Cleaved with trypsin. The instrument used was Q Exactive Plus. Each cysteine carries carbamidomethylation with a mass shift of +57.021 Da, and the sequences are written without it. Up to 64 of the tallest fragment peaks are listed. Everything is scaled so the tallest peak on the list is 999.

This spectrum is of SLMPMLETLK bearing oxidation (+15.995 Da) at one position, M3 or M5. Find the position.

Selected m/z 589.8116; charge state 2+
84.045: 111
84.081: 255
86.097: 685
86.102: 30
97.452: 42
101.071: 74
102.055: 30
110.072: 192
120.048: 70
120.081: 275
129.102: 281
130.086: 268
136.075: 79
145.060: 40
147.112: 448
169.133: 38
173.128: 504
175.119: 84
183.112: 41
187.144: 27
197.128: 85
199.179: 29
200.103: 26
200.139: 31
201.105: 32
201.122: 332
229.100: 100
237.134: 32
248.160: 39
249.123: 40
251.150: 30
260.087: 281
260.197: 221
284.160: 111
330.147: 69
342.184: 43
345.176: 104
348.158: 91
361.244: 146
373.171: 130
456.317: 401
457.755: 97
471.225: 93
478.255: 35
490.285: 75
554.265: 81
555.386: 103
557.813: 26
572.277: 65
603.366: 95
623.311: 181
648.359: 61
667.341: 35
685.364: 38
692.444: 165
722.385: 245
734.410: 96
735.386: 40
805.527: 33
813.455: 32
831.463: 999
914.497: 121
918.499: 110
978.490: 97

The modification is assigned to M3: SLM(+15.99)PMLETLK. The modification must be on M3, not on M5, to fit b3 at 348.158, y6 at 734.410 and y7 at 831.463.

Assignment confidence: firm
Fragment matches: 147.112: y1; 260.197: y2; 361.244: y3; 490.285: y4; 603.366: y5; 734.410: y6; 831.463: y7; 978.490: y8; 201.122: b2; 348.158: b3; 129.102: y1-18; 130.086: y1-17; 813.455: y7-18; 914.497: y8-64; 183.112: b2-18; 284.160: b3-64; 330.147: b3-18; 173.128: a2; 557.813: precursor-64^2; 201.105: int. PM-28; 229.100: int. PM; 342.184: int. PML; 471.225: int. PMLE; 572.277: int. PMLET; 84.045: Imm-E-18; 84.081: Imm-K-17; 86.097: Imm-L/I; 102.055: Imm-E